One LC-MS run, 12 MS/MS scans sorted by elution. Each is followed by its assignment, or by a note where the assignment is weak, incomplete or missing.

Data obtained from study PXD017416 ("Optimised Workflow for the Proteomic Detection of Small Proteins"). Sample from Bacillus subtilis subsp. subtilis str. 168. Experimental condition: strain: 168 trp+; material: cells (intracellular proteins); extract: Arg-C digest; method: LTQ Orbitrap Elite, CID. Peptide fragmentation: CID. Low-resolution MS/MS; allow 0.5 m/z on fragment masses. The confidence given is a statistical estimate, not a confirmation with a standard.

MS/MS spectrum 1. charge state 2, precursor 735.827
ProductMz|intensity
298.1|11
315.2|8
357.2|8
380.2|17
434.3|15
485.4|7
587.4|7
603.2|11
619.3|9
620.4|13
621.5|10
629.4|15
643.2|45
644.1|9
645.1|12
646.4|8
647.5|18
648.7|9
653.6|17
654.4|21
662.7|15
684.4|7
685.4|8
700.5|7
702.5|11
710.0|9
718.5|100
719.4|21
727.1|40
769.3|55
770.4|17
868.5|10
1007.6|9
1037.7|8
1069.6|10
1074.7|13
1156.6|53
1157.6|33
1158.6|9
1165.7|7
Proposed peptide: WQSSNVN[Deamidated]GYKSAE
P(correct): 99%
PTMs: deamidation on N7 | Matched intensity: 52% | Cleavages seen: 8 of 12 | Protein: UDP-glucose 4-epimerase (galE, P55180)
Fragment assignments:
y7	769.3
y11	1156.6
y12^2	643.2
precursor-H2O^2	727.1
y11 M+1	1157.6
y6	654.4
y7 M+1	770.4
y4	434.3
b2-NH3	298.1
b5	603.2
b6	702.5
y10	1069.6
y8	868.5
b2	315.2
b6-NH3	685.4
b9	1037.7
b6-H2O	684.4
b10	1165.7

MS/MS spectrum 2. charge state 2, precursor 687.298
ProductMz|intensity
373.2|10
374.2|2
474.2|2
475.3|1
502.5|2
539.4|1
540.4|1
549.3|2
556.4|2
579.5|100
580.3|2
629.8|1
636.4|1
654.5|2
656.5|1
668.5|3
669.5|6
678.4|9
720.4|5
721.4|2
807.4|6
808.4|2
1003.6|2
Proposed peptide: DTPGPVSPC[Carbamidomethyl]GAC[Carbamidomethyl]R
P(correct): 90%
PTMs: carbamidomethylation on C9 and carbamidomethylation on C12 | Matched intensity: 78% | Cleavages seen: 4 of 12
Fragment assignments:
y11^2	579.5
precursor-H2O^2	678.4
y7	807.4
y6	720.4
y9^2	502.5
b6-H2O	549.3
y9	1003.6
y7 M+1	808.4
y6 M+1	721.4

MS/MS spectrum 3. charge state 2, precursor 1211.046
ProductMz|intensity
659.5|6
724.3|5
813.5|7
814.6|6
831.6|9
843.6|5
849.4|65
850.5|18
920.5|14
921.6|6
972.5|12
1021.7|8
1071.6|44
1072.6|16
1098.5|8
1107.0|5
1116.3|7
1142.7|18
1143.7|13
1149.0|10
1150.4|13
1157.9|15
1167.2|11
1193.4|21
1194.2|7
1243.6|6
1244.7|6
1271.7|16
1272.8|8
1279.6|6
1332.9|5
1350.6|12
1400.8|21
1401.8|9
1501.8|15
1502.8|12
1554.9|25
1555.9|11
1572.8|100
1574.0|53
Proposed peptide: AKQGEEEAEVAEETAPETETTTA
P(correct): 90%
PTMs: none | Matched intensity: 83% | Cleavages seen: 9 of 22 | Protein: Small ribosomal subunit protein uS2 (rpsB, P21464)
Fragment assignments:
b15	1572.8
y8	849.4
b15 M+1	1574.0
b10	1071.6
b15-H2O	1554.9
b13	1400.8
b11	1142.7
y8 M+1	850.5
b10 M+1	1072.6
b12	1271.7
b14	1501.8
y9	920.5
b11 M+1	1143.7
y11	1150.4
b14 M+1	1502.8
b9	972.5
y13	1350.6
b15-H2O M+1	1555.9
y8-H2O	831.6
b13 M+1	1401.8
b12 M+1	1272.8
y10	1021.7
b21^2	1116.3
a12	1243.6
y9 M+1	921.6
y12	1279.6
b8	843.6

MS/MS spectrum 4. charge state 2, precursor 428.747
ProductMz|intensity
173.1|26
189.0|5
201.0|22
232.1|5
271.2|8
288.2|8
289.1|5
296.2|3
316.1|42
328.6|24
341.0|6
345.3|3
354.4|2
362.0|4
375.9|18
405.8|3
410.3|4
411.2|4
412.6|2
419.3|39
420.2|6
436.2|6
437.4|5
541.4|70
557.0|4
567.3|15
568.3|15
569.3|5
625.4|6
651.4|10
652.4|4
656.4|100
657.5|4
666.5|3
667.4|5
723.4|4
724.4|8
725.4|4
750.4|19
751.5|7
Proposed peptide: SLDPVIGR
P(correct): 95%
PTMs: none | Matched intensity: 67% | Cleavages seen: 4 of 7 | Protein: Negative regulator of genetic competence ClpC/MecB (clpC, P37571)
Fragment assignments:
y6	656.4
y5	541.4
b3	316.1
precursor-H2O^2	419.3
a2	173.1
y6^2	328.6
b2	201.0
y5^2	271.2
a3	288.2
b6	625.4
y2	232.1
y6 M+1	657.5
y3	345.3

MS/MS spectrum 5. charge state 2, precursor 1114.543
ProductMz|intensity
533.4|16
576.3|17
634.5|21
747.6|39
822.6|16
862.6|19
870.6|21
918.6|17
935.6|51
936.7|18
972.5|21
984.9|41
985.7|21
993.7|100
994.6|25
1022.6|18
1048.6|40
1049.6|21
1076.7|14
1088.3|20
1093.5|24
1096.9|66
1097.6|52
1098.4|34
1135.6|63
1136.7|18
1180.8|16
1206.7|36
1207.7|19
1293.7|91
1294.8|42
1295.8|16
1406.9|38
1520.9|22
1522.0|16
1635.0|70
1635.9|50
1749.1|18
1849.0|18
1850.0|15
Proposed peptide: LEHTINNLSASGEN[Deamidated]LTAAESR
P(correct): 98%
PTMs: deamidation on N14 | Matched intensity: 75% | Cleavages seen: 13 of 20 | Protein: Flagellin (hag, P02968)
Fragment assignments:
y19^2	993.7
y13	1293.7
y16	1635.0
y11	1135.6
b8	935.6
y16 M+1	1635.9
y13 M+1	1294.8
y10	1048.6
y7	747.6
y14	1406.9
y12	1206.7
b10	1093.5
y15	1520.9
y10 M+1	1049.6
y6	634.5
y8	862.6
y12 M+1	1207.7
b9	1022.6
b17-H2O	1749.1
b8 M+1	936.7
y11 M+1	1136.7
y18	1849.0
b8-NH3	918.6
b5-H2O	576.3
y5	533.4
b7	822.6
b11	1180.8
y15 M+1	1522.0
y18 M+1	1850.0
b10-NH3	1076.7

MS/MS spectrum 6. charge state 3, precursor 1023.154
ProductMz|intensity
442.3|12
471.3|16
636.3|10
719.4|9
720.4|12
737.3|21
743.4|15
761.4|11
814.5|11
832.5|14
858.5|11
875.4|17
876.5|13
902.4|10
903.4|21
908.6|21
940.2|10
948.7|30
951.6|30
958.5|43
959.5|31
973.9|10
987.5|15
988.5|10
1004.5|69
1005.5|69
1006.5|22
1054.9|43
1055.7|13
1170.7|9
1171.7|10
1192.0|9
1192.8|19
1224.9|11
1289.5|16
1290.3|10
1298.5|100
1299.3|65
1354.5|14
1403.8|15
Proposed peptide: ITKQ[Deamidated]PDMETFPVDKAGHPDPQDIEDNK as its M+1 isotope
P(correct): 35%
Also possible: ITKQPDMETFPVDKAGHPDPQ[Deamidated]DIEDNK as its M+1 isotope (30%)
Fragment assignments for the first candidate:
y23^2	1298.5
y8	958.5
b19^2	1054.9
y8 M+1	959.5
y25^3	951.6
b25^2	1403.8
b13-H2O^2	743.4
b22^2	1224.9
b17-H2O^2	940.2
y10	1170.7
y21^2	1192.0

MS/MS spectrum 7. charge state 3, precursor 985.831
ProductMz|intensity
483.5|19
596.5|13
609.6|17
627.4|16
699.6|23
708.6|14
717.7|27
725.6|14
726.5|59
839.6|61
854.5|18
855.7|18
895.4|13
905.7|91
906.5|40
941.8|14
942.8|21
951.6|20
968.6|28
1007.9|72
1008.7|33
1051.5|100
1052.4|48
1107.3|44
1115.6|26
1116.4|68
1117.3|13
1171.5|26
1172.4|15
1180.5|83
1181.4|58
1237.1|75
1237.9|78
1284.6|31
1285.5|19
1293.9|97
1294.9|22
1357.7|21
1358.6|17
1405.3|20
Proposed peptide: LQKLLEESPSPALDSEIREQ[Deamidated]MGDAAVK
P(correct): 70%
Fragment assignments:
y20^2	1051.5
y24^2	1293.9
y25^3	905.7
y22^2	1180.5
y23^2	1237.1
y19^2	1007.9
y21^2	1116.4
b23^2	1284.6
y13^2	717.7
y22-H2O^2	1171.5
y25^2	1357.7
b26^2	1405.3
b4	483.5
b7	854.5
b6	725.6
b5	596.5

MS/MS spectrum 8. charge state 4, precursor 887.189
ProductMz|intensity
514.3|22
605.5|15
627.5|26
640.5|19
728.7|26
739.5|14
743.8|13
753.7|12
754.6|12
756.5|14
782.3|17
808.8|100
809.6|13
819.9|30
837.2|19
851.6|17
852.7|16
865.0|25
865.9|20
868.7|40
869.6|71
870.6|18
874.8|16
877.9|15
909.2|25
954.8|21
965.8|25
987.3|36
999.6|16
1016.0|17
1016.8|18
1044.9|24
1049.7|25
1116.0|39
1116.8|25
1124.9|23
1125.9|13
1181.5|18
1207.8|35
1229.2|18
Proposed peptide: VTAEVSPHHLLLC[Carbamidomethyl]DEDIPGLDTNYKMN[Deamidated]PPLR
P(correct): 40%
Also possible: VTAEVSPHHLLLC[Carbamidomethyl]DEDIPGLDTN[Deamidated]YKMNPPLR (25%)
Too few site-determining ions to place the modification firmly.
Fragment assignments for the first candidate:
y29^3 or y19-H2O^2	1116.0
y25^3 or y17^2	987.3
b17^2	965.8
b16^2 or y23^3	909.2
y18^2	1044.9
y19^2 or b30^3	1124.9
y20^2	1181.5
b15^2	851.6

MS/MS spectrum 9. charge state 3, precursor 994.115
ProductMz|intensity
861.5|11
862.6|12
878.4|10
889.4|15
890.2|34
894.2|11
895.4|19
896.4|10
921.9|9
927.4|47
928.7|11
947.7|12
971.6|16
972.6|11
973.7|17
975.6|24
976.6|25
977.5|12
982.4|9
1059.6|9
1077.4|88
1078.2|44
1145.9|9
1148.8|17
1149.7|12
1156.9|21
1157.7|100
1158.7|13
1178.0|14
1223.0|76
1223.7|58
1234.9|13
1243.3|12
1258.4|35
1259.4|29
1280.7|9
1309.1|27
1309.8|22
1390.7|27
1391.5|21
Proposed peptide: AQ[Deamidated]YTAMC[Carbamidomethyl]YPDGGTVDDLLIYQKGEN[Deamidated]R
P(correct): 35%
Also possible: AQ[Deamidated]YTAMC[Carbamidomethyl]YPDGGTVDDLLIYQ[Deamidated]KGENR (35%); AQYTAMC[Carbamidomethyl]YPDGGTVDDLLIYQ[Deamidated]KGENR as its M+1 isotope (15%)
Protein: Aminomethyltransferase (gcvT, P54378)
Fragment assignments for the first candidate:
y20^2	1157.7
y19^2	1077.4
y21^2	1223.0
y24^3	927.4
y22^2	1258.4
y16^2	890.2
y24^2	1390.7
y23^2	1309.1
y7	895.4
y10	1234.9
y17^2	947.7
y15^2	861.5
y7 M+1	896.4
y7-NH3	878.4

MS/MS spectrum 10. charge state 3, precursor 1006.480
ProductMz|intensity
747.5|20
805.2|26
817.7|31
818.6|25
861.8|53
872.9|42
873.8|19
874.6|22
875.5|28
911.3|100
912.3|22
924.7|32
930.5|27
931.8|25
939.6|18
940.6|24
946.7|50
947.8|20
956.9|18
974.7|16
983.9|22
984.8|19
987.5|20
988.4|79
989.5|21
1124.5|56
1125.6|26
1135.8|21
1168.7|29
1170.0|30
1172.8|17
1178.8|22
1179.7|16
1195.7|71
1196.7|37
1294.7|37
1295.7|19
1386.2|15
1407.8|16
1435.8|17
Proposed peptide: AKEKGVN[Deamidated]FYMPEDVLVADDFSNDANVK as its M+1 isotope
P(correct): 85%
PTMs: deamidation on N7 | Matched intensity: 45% | Cleavages seen: 9 of 26 | Protein: Phosphoglycerate kinase (pgk, P40924)
Fragment assignments:
b16^2	911.3
y11	1195.7
y10	1124.5
b15^2	861.8
y11 M+1	1196.7
y12	1294.7
y17^2	924.7
b8	875.5
y10 M+1	1125.6
b20^2	1135.8
y7	747.5
y12 M+1	1295.7
b26^2	1435.8
y13	1407.8
b25^2	1386.2

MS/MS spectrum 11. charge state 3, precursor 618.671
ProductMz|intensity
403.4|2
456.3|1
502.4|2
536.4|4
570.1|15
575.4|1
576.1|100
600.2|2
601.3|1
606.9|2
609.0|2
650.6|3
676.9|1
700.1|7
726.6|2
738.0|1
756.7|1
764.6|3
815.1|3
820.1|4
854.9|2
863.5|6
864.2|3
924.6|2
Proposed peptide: GAPTEVENELAKLVIDR
P(correct): 90%
PTMs: none | Matched intensity: 80% | Cleavages seen: 5 of 16 | Protein: Glutamate-1-semialdehyde 2,1-aminomutase (hemL, P30949)
Fragment assignments:
y15^3	576.1
y15-H2O^3	570.1
y12^2	700.1
y15^2	863.5
y11^2	650.6
y13^2	764.6
y14^2	815.1

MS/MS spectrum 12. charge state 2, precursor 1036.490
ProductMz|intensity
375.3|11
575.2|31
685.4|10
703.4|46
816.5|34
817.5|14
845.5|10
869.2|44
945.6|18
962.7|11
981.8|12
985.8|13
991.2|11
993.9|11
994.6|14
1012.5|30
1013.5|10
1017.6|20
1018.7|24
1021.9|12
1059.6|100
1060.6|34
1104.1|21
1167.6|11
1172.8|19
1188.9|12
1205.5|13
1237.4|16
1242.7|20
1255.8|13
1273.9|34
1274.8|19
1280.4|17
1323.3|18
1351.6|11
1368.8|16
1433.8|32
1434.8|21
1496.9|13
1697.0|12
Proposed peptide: FFDDLC[Carbamidomethyl]TINEIQSLAQ[Deamidated]R as its M+1 isotope
P(correct): 90%
PTMs: carbamidomethylation on C6 and deamidation on Q16 | Matched intensity: 66% | Cleavages seen: 10 of 16 | Protein: Uncharacterized protein YerC (yerC, Q7BVT7)
Fragment assignments:
y9	1059.6
y6	703.4
y7	816.5
y9 M+1	1060.6
y11	1273.9
y12	1433.8
y5	575.2
b8	1012.5
y12 M+1	1434.8
y10	1172.8
y11 M+1	1274.8
y8	945.6
b11	1368.8
y7 M+1	817.5
b8-H2O	994.6
y11-H2O or b10	1255.8
b12	1496.9
b14	1697.0
y3	375.3
y16^2	962.7
b11-NH3	1351.6
b8 M+1	1013.5
y6-H2O	685.4